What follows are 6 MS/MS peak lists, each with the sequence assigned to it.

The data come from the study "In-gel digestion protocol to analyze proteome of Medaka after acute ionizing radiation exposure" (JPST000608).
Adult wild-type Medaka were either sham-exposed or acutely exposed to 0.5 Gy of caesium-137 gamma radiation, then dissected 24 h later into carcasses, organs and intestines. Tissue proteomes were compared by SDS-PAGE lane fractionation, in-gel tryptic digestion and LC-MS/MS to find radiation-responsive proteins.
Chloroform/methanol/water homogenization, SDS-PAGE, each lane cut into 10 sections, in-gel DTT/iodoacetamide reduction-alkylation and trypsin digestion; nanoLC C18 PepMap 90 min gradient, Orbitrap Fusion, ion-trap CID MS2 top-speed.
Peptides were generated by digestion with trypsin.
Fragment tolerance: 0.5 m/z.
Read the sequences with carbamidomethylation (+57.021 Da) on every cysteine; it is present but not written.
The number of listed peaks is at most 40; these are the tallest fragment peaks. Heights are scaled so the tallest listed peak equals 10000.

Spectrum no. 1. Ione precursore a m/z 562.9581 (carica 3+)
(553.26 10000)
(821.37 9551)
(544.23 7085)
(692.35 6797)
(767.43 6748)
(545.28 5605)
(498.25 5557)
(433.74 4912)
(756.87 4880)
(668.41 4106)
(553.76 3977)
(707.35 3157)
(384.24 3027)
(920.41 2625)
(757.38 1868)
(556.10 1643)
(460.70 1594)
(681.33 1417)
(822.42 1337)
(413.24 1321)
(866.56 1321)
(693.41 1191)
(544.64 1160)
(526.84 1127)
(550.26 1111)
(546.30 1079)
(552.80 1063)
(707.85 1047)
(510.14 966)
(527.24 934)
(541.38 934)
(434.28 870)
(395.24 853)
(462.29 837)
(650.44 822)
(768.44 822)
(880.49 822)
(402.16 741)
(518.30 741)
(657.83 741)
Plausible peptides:
1. HVVFGQVVEGM(ox)DVVR (0.98)
Precursor mass error: -2.0 ppm | Order taken from the database: H1-Q6, M11-D12
Peak labels: 821.37: y7 | 692.35: y6 | 767.43: b7 | 498.25: b9 2+ | 433.74: b8 2+ | 756.87: b14 2+ | 668.41: b6 | 707.35: b13 2+ | 384.24: b7 2+ | 920.41: y8 | 460.70: y8 2+ | 822.42: y7 M+1 | 866.56: b8 | 693.41: y6 M+1 | 526.84: b10 2+ | 510.14: y9 2+ | 650.44: b6-H2O | 768.44: b7 M+1 | 402.16: y7-H2O 2+ | 657.83: b12 2+

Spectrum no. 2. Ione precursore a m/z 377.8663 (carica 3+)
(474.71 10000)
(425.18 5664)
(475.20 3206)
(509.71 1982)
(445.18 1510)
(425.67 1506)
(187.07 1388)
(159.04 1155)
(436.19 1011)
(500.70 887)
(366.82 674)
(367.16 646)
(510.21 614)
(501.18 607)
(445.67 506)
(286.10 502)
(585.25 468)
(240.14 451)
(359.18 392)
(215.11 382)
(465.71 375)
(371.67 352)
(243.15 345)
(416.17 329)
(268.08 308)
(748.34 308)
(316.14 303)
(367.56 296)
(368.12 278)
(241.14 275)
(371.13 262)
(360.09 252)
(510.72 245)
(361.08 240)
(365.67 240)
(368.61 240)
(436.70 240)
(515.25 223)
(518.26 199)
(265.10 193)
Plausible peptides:
1. IEEELGDKAK (0.90)
Precursor mass error: -4.3 ppm | Order taken from the database: G6-K10
Peak labels: 509.71: y9 2+ | 445.18: y8 2+ | 187.07: b3 2+ | 436.19: y8-H2O 2+ | 500.70: y9-H2O 2+ | 215.11: a2 | 243.15: b2 | 316.14: y6 2+ | 518.26: y5

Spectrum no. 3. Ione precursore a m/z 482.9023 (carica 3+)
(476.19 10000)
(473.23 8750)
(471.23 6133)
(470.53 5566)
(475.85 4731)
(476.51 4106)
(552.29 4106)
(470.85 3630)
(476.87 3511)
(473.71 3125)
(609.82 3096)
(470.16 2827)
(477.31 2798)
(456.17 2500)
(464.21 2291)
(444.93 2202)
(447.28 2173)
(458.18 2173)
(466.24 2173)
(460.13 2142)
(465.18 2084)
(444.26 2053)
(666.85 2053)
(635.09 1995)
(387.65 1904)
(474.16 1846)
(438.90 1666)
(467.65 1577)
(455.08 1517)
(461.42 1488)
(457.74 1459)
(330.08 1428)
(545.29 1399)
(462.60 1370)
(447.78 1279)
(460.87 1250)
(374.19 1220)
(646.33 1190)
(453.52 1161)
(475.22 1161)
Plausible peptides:
1. GGNDESLKTGNAGAR (0.99)
Precursor mass error: -0.6 ppm | Order taken from the database: G10-N11, A12-R15
Peak labels: 473.23: b5 | 552.29: y11 2+ | 609.82: y12 2+ | 456.17: b5-NH3 | 444.26: y9 2+ | 666.85: y13 2+ | 387.65: y8 2+ | 545.29: y6 | 374.19: y4 | 646.33: y7

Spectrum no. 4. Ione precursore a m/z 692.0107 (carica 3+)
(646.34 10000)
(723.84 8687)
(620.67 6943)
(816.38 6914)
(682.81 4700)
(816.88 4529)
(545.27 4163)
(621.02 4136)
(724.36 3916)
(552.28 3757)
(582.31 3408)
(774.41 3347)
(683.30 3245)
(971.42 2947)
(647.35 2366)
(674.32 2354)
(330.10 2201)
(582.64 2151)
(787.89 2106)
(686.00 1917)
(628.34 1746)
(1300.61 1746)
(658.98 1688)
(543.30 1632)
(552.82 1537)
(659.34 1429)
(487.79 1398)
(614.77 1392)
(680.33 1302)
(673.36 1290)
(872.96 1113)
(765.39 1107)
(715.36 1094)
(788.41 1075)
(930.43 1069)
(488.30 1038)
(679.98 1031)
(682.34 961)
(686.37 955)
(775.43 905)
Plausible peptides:
1. VDDLGKGGNDESLKTGNAGAR (0.99)
Precursor mass error: +0.8 ppm | Order taken from the database: G7-D10, S12-L13, G16-R21
Peak labels: 646.34: y7 | 723.84: y15 2+ | 620.67: y19 3+ | 816.38: y17 2+ | 545.27: y6 | 552.28: y11 2+ | 582.31: y18 3+ | 774.41: y8 | 971.42: b10 | 647.35: y7 M+1 | 330.10: b3 | 787.89: y16 2+ | 686.00: p-H2O 3+ | 628.34: b6 | 1300.61: b13 | 658.98: y20 3+ | 543.30: y11-H2O 2+ | 487.79: y10 2+ | 872.96: y18 2+ | 765.39: b15 2+ | 930.43: y19 2+ | 775.43: y8 M+1

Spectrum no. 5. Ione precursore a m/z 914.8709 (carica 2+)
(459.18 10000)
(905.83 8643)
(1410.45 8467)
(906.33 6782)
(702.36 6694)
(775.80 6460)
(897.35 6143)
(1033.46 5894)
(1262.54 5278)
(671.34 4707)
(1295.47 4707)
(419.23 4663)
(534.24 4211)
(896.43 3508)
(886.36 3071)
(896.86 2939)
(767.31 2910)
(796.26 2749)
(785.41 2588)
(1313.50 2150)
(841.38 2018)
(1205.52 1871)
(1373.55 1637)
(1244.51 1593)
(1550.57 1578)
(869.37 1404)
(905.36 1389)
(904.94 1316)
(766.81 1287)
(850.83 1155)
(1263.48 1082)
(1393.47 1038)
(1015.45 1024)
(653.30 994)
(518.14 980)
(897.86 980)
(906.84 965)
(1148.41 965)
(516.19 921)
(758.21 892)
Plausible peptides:
1. FMCQGGDFTNHDGTGGK (0.99)
Precursor mass error: -1.8 ppm | Order taken from the database: C3-Q4, G13-K17
Peak labels: 905.83: p-H2O 2+ | 1410.45: b12 | 775.80: y15 2+ | 1033.46: y10 | 1262.54: y13 | 671.34: y7 | 1295.47: b11 | 419.23: y5 | 534.24: y6 | 886.36: y9 | 796.26: b7 | 785.41: y8 | 841.38: y16 2+ | 1205.52: y12 | 1373.55: y14-NH3 | 1244.51: y13-H2O | 1550.57: y15 or b14-H2O | 869.37: y9-NH3 | 766.81: y15-H2O 2+ | 1263.48: y13 M+1 | 1393.47: b12-NH3 | 1015.45: y10-H2O | 653.30: y7-H2O or a6 | 1148.41: y11 | 516.19: y6-H2O

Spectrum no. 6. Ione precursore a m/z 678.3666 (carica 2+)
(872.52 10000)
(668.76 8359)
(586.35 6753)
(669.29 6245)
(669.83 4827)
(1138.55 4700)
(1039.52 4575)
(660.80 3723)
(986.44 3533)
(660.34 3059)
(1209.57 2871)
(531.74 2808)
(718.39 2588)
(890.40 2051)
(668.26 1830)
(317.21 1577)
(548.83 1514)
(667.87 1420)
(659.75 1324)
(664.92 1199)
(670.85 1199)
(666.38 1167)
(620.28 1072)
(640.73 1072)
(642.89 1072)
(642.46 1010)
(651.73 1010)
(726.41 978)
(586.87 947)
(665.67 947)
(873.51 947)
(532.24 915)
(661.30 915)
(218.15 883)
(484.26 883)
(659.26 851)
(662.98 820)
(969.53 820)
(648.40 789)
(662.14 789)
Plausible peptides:
1. ALGQNPTNKDVAK (0.98)
Precursor mass error: -1.3 ppm | Order taken from the database: G3-Q4, P6-D10
Peak labels: 872.52: y8 | 586.35: y11 2+ | 669.29: p-H2O 2+ | 1138.55: b11 | 1039.52: b10 | 986.44: y9 | 1209.57: b12 | 317.21: y3 | 548.83: y10-H2O 2+ | 642.89: y12 2+ | 873.51: y8 M+1 | 218.15: y2 | 484.26: b5 | 969.53: y9-NH3